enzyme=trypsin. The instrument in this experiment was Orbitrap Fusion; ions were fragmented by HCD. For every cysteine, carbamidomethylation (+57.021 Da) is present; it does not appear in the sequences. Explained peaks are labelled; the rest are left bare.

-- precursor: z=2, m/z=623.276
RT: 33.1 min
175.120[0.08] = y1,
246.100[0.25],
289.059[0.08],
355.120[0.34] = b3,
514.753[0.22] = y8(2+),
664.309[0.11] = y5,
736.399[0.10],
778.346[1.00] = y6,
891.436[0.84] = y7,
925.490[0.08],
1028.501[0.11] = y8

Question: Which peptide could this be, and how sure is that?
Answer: GCHINECLSR, 99%

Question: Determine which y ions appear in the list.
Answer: y1, y5, y6, y7 and y8.

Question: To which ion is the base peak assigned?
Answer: What appears at m/z 778.346 is y6, namely the last 6 residues (NECLSR), charge 1+.

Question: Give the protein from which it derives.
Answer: Prolow-density lipoprotein receptor-related protein 1 (LRP1, Q07954), residues 2938 to 2947.

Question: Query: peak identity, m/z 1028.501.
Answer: The ion observed at m/z 1028.501 is y8. It represents the last 8 residues (HINECLSR), charge 1+.